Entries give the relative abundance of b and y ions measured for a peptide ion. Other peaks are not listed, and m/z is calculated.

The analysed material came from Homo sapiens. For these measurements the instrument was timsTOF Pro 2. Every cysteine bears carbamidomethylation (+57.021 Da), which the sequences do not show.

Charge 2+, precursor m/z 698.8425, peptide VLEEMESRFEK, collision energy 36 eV
-----
423.224 / 70 [y3]
471.245 / 67 [b4]
579.325 / 78 [y4]
602.285 / 100 [b5]
666.357 / 96 [y5]
795.400 / 71 [y6]
926.440 / 78 [y7]
974.461 / 51 [b8]
1055.483 / 76 [y8]
1121.530 / 33 [b9]
1184.525 / 62 [y9]
1250.572 / 58 [b10]
1297.609 / 47 [y10]
-----

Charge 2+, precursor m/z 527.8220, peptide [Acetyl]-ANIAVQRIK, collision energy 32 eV
-----
228.098 / 20 [b2]
341.182 / 26 [b3]
412.219 / 9 [b4]
416.298 / 8 [y3]
544.357 / 23 [y4]
643.425 / 27 [y5]
714.462 / 100 [y6]
795.447 / 7 [b7]
827.546 / 7 [y7]
908.531 / 1 [b8]
941.589 / 9 [y8]
-----

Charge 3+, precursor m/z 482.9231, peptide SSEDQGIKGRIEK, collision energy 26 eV
-----
514.814 / 50 [y9^2]
572.328 / 79 [y10^2]
602.362 / 28 [y5]
636.849 / 100 [y11^2]
650.828 / 47 [b12^2]
680.365 / 38 [y12^2]
730.457 / 52 [y6]
843.541 / 48 [y7]
900.562 / 28 [y8]
-----

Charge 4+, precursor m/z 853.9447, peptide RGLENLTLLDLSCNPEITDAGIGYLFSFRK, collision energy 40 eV
-----
342.195 / 38 [b6^2]
456.257 / 73 [b4]
537.314 / 61 [y4]
563.317 / 73 [b10^2]
570.299 / 65 [b5]
663.375 / 67 [b12^2]
683.383 / 60 [b6]
684.383 / 43 [y5]
737.888 / 26 [y13^2]
784.431 / 41 [b7]
794.430 / 57 [y14^2]
797.467 / 73 [y6]
858.951 / 52 [y15^2]
897.515 / 18 [b8]
907.478 / 62 [y16^2]
960.530 / 29 [y7]
964.499 / 50 [y17^2]
1010.599 / 34 [b9]
1020.525 / 85 [b18^2]
1044.515 / 39 [y18^2]
1088.031 / 66 [y19^2]
1125.626 / 50 [b10]
1187.657 / 32 [y10]
1202.086 / 72 [y21^2]
1258.628 / 100 [y22^2]
1258.694 / 7 [y11]
1308.652 / 41 [b24^2]
1474.769 / 21 [y13]
-----

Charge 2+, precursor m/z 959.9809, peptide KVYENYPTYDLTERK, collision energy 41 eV
-----
634.320 / 96 [b5]
646.388 / 75 [y5]
761.415 / 53 [y6]
797.383 / 53 [b6]
1122.579 / 63 [y9]
1158.547 / 88 [b9]
1273.573 / 100 [b10]
1691.791 / 57 [y13]
-----

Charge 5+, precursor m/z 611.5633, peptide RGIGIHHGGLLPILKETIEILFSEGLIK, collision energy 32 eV
-----
260.197 / 57 [y2]
386.222 / 81 [b7^2]
397.226 / 100 [y7^2]
414.733 / 72 [b8^2]
430.302 / 40 [y4]
499.786 / 96 [b10^2]
556.328 / 76 [b11^2]
559.345 / 30 [y5]
631.374 / 57 [y11^2]
634.378 / 84 [b6]
646.377 / 61 [y6]
661.396 / 42 [b13^2]
717.938 / 99 [b14^2]
793.445 / 46 [y7]
846.507 / 55 [b16^2]
906.529 / 86 [y8]
998.564 / 47 [b10]
1019.614 / 53 [y9]
1111.648 / 31 [b11]
-----

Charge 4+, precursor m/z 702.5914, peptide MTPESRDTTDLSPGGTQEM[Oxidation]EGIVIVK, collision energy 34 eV
-----
510.227 / 97 [b9^2]
567.740 / 39 [b10^2]
716.325 / 23 [b13^2]
837.443 / 69 [y16^2]
894.956 / 30 [y17^2]
918.399 / 40 [b8]
952.421 / 41 [b18^2]
1019.446 / 100 [b9]
1134.473 / 79 [b10]
1281.589 / 20 [b24^2]
-----

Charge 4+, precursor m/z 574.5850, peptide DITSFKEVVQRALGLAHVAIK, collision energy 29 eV
-----
284.184 / 69 [y5^2]
430.302 / 38 [y4]
496.816 / 87 [y10^2]
567.361 / 66 [y5]
574.867 / 27 [y11^2]
638.398 / 32 [y6]
638.896 / 100 [y12^2]
737.964 / 59 [y14^2]
744.414 / 48 [b13^2]
772.925 / 85 [b14^2]
802.486 / 76 [y15^2]
821.404 / 59 [b7]
920.472 / 43 [b8]
992.625 / 36 [y10]
-----

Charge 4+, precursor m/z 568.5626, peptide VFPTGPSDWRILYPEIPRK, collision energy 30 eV
-----
344.197 / 43 [b3]
370.227 / 65 [y6^2]
400.267 / 81 [y3]
445.245 / 42 [b4]
451.758 / 56 [y7^2]
513.351 / 60 [y4]
599.319 / 70 [b6]
642.393 / 40 [y5]
642.893 / 100 [y10^2]
685.367 / 82 [b12^2]
735.933 / 53 [y11^2]
739.446 / 58 [y6]
836.962 / 34 [y13^2]
879.946 / 37 [b15^2]
885.489 / 84 [y14^2]
902.509 / 40 [y7]
913.999 / 79 [y15^2]
964.523 / 91 [y16^2]
987.457 / 61 [b9]
1015.594 / 38 [y8]
-----

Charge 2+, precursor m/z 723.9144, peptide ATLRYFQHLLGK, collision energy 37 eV
-----
204.134 / 86 [y2]
317.218 / 71 [y3]
430.302 / 52 [y4]
442.277 / 57 [b4]
567.361 / 91 [y5]
605.341 / 76 [b5]
695.420 / 40 [y6]
752.409 / 51 [b6]
842.488 / 42 [y7]
880.468 / 100 [b7]
1005.552 / 32 [y8]
1017.526 / 57 [b8]
1130.611 / 52 [b9]
1161.653 / 55 [y9]
1243.695 / 34 [b10]
1300.716 / 40 [b11]
-----

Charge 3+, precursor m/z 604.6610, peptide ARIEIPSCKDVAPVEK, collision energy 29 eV
-----
340.708 / 50 [b6^2]
341.230 / 53 [b3]
443.256 / 81 [y8^2]
470.272 / 44 [b4]
472.277 / 47 [y4]
523.271 / 93 [y9^2]
543.314 / 39 [y5]
583.356 / 92 [b5]
585.800 / 59 [b10^2]
615.313 / 42 [y11^2]
635.335 / 85 [b11^2]
642.382 / 49 [y6]
670.853 / 100 [b12^2]
671.855 / 50 [y12^2]
719.380 / 81 [b13^2]
757.409 / 87 [y7]
767.441 / 55 [b7]
768.914 / 70 [b14^2]
792.919 / 83 [y14^2]
833.435 / 95 [b15^2]
885.504 / 48 [y8]
927.472 / 51 [b8]
1045.535 / 48 [y9]
1170.594 / 47 [b10]
1269.662 / 39 [b11]
1584.830 / 6 [y14]
-----

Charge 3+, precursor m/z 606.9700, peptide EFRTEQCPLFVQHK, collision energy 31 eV
-----
284.172 / 30 [y2]
386.229 / 95 [y6^2]
396.188 / 71 [b6^2]
412.230 / 12 [y3]
434.756 / 50 [y7^2]
476.203 / 26 [b7^2]
511.299 / 48 [y4]
524.729 / 37 [b8^2]
581.271 / 71 [b9^2]
654.806 / 60 [b10^2]
658.367 / 100 [y5]
663.310 / 36 [b5]
771.451 / 37 [y6]
791.368 / 44 [b6]
868.504 / 89 [y7]
951.399 / 38 [b7]
1028.535 / 12 [y8]
1161.536 / 22 [b9]
-----

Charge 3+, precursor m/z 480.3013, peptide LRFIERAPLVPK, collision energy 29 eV
-----
244.166 / 30 [y2]
408.248 / 38 [b6^2]
443.767 / 8 [b7^2]
492.293 / 31 [b8^2]
530.345 / 43 [b4]
548.835 / 58 [b9^2]
553.371 / 30 [y5]
585.356 / 25 [y10^2]
598.369 / 100 [b10^2]
659.388 / 30 [b5]
815.489 / 36 [b6]
886.526 / 32 [b7]
1096.663 / 28 [b9]
1292.784 / 17 [b11]
-----

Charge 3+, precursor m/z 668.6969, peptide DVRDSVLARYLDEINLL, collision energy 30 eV
-----
644.854 / 58 [b11^2]
672.331 / 32 [b6]
702.367 / 85 [b12^2]
766.889 / 92 [b13^2]
785.415 / 49 [b7]
823.431 / 71 [b14^2]
880.452 / 100 [b15^2]
936.994 / 84 [b16^2]
-----